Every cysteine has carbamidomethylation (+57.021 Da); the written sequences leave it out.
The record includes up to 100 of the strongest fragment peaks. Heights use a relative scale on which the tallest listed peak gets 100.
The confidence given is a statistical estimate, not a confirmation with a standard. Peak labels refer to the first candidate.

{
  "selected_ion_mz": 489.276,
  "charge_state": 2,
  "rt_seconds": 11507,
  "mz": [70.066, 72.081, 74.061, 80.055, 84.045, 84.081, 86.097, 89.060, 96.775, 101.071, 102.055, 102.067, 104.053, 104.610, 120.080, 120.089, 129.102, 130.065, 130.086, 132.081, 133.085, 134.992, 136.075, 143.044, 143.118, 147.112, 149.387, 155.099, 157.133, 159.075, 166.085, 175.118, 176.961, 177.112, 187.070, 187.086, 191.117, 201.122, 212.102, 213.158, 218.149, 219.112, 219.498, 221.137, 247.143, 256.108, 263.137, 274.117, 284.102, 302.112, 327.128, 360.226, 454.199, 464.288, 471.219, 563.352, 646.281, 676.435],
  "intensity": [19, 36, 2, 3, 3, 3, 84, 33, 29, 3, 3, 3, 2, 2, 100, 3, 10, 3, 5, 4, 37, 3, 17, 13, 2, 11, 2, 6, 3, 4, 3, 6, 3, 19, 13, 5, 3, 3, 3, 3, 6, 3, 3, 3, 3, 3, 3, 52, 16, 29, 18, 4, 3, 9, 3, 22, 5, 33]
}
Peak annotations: 147.112 -> y1 | 218.149 -> y2 | 464.288 -> y4 | 563.352 -> y5 | 676.435 -> y6 | 302.112 -> b2 | 129.102 -> y1-H2O | 130.086 -> y1-NH3 | 201.122 -> y2-NH3 | 284.102 -> b2-H2O | 274.117 -> a2 | 213.158 -> internal IV | 247.143 -> internal VF | 360.226 -> internal IVF | 72.081 -> V immonium | 84.081 -> K-NH3 immonium | 86.097 -> L/I immonium | 120.080 -> F immonium
Leading candidate: DWIVFVAK (confidence 98%)
Calculated monoisotopic mass: 976.5382 Da
Explained intensity: 59%
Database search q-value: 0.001

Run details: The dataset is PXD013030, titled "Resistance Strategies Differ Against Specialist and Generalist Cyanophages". Conditions of this sample: organism: Synechococcus; treatment: cyanophage infection. Proteins were cut into peptides with trypsin. Spectra were acquired by HCD fragmentation; the instrument was Q Exactive.